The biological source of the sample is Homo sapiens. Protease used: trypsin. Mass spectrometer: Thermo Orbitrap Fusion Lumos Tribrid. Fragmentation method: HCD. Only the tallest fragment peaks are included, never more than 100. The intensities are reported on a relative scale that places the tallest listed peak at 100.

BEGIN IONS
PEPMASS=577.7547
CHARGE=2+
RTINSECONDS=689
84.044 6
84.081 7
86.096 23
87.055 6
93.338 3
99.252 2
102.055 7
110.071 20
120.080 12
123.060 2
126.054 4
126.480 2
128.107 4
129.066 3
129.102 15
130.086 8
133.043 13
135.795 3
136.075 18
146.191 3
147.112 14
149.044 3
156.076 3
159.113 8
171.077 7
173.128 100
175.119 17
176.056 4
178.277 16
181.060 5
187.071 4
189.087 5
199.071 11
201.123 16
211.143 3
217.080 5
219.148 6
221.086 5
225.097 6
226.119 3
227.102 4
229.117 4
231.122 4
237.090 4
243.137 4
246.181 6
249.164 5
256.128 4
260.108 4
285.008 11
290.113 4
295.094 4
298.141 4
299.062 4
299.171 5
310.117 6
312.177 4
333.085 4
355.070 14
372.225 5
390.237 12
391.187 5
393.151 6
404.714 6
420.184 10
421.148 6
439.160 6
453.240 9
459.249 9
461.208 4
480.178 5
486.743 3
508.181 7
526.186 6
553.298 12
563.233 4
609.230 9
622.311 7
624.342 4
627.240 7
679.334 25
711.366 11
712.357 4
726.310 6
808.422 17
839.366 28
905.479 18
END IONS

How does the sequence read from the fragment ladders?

Precursor neutral mass is 1153.495 Da (m/z 577.7547, charge state 2+).

y series | from C-terminus | start H2O + H+ (19.018):
y1 175.119: +156.101 = R
y2 312.177: +137.058 = H
y3 459.249: +147.072 = F
y4 622.311: +163.062 = Y
y5 679.334: +57.023 = G
y6 839.366: +160.032 = C(+57.02)
Subtracting the last y ion from MH+: 315.14 = a gap (could be E + W, in either order)

Result: {315.14}C[+57.0215]GYFHR, incomplete where a mass is shown.

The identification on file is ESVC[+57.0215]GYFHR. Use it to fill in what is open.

ESV accounts for the 315.14 gap (calc. 315.143).
Peptide mass: 1153.497 Da (calculated).

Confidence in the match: almost certain
Annotation: imm. E-18 = 84.044; a1 = 102.055; imm. H = 110.071; imm. F = 120.080; imm. C(cam) = 133.043; imm. Y = 136.075; y1 = 175.119; a2 = 189.087; b2-18 = 199.071; b2 = 217.080; b3-18 = 298.141; y2 = 312.177; y6(2+) = 420.184; y3 = 459.249; y7-17(2+) = 461.208; y4 = 622.311; y5 = 679.334; y6 = 839.366